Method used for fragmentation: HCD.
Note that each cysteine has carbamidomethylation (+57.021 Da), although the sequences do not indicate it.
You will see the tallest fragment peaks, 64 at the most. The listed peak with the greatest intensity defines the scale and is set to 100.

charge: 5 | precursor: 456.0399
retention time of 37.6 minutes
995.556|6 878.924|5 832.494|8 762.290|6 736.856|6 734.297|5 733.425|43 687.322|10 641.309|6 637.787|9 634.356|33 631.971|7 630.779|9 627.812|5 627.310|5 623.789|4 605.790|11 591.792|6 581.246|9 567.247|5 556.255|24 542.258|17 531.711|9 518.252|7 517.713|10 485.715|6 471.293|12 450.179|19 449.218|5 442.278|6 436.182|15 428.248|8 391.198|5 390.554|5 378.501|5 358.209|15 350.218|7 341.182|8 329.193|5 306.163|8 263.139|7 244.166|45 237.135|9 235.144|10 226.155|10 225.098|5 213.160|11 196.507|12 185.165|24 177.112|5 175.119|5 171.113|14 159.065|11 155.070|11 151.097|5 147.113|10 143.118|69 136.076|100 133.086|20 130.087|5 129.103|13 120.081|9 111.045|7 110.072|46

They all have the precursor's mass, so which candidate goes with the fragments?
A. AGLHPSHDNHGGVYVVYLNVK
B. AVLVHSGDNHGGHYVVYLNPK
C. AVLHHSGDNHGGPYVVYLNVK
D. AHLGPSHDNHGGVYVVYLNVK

B
Totals of matched b and y ions: 1 for A, 12 for B, 2 for C and 1 for D.

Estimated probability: 99%
Matched peaks:
- imm(H), 110.072
- y1-H2O+, 129.103
- y1-NH3+, 130.087
- imm(Y), 136.076
- a2+, 143.118
- y1+, 147.113
- b2+, 171.113
- internal VL-CO, 185.165
- internal VL, 213.160
- internal HS, 225.098
- y2-H2O+, 226.155
- internal YV-CO, 235.144
- internal VH, 237.135
- y2+, 244.166
- internal YV, 263.139
- y3-NH3+, 341.182
- internal LVH, 350.218
- y3+, 358.209
- internal YLN, 391.198
- y4+, 471.293
- y17+++, 631.971
- y5+, 634.356
- b13++, 641.309
- y6+, 733.425
- y7+, 832.494
- y16++, 878.924
- y8+, 995.556